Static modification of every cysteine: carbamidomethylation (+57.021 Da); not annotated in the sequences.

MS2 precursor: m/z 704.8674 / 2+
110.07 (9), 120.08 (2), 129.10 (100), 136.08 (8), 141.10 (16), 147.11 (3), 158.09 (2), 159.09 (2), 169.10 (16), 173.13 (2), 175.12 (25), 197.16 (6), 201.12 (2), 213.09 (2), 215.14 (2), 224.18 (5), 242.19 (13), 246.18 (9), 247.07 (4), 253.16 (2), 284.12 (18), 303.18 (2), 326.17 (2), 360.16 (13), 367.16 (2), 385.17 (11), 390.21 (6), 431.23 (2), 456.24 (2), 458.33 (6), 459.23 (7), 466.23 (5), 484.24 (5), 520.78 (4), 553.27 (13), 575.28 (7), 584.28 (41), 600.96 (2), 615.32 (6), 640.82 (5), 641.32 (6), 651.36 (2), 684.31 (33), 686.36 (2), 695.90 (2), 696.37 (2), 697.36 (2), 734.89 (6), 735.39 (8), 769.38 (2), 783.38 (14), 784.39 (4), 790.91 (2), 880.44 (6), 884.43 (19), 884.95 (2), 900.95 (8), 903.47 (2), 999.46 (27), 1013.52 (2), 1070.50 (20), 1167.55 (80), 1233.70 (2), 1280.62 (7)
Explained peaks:
  175.12 y1
  303.18 y3
  390.21 y4
  553.27 y5
  684.31 y6
  783.38 y7
  884.43 y8
  999.46 y9
  1070.50 y10
  1167.55 y11
  584.28 y11(2+)
  1280.62 y12
  640.82 y12(2+)
  242.19 b2
  158.09 y1-NH3
  575.28 y11-H2O(2+)
  224.18 b2-H2O
  141.10 int PA-CO
  169.10 int PA
  173.13 int TV-CO
  201.12 int TV
  284.12 int PAD
  385.17 int PADT
  136.08 Imm-Y
  641.32 y12(2+) iso1
Peptide matches:
1) KLPADTVMYSAGR (prob. 99%)
Formula: C61H101N17O19S
Source protein: NAD(P)(+) transhydrogenase (Si-specific) (sthA, Q0RCP8)
Residues: 302-314
Protein's organism: Frankia alni
Measured neutral mass: 1407.720 Da
Order taken from the database: A11-G12

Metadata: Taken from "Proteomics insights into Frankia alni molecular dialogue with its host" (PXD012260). This one is from Frankia alni ACN14a. Recorded for this sample: strain: ACN14a. Protease used: trypsin. MS/MS acquired on Q Exactive.